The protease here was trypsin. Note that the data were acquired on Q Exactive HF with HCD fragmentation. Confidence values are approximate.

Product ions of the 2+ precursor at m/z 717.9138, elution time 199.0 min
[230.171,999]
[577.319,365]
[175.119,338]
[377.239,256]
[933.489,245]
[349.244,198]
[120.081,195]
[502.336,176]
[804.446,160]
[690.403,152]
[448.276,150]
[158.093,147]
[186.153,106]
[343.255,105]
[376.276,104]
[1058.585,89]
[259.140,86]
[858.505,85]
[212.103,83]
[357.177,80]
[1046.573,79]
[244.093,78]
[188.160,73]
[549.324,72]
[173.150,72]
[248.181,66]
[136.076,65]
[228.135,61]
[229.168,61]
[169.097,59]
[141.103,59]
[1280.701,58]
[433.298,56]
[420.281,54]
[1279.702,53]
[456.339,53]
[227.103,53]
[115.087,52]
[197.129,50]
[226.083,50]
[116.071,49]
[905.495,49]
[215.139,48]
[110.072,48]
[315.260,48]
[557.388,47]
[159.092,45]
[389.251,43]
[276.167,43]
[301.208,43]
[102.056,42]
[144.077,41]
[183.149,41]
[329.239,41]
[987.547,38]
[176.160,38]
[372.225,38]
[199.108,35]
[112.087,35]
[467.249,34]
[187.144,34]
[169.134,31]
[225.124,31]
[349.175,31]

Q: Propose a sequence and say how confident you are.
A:
1. (tmt)-FAELNELLTR 0.99

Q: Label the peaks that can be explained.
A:
  102.056 immonium E
  112.087 immonium R-NH3
  120.081 immonium F
  158.093 y1-NH3+
  175.119 y1+
  187.144 int LT-CO
  197.129 int LT-H2O
  215.139 int LT
  226.083 int NE-H2O
  228.135 int LN
  230.171 whole tag
  244.093 int NE
  259.140 y2-NH3+
  276.167 y2+
  349.244 a1+
  357.177 int ELN
  372.225 y3-NH3+
  377.239 b1+
  389.251 y3+
  420.281 a2+
  448.276 b2+
  502.336 y4+
  549.324 a3+
  577.319 b3+
  690.403 b4+
  804.446 b5+
  858.505 y7+
  905.495 a6+
  933.489 b6+
  987.547 y8+
  1046.573 b7+
  1058.585 y9+

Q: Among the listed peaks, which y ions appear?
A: y1, y2, y3, y4, y7, y8 and y9.

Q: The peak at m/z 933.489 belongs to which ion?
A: Identity of m/z 933.489: b6+ - the first 6 residues (FAELNE), charge 1+.

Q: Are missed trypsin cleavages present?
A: There are none.

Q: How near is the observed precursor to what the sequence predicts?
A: The calculated m/z is 717.9113, so the error is +3.4 ppm.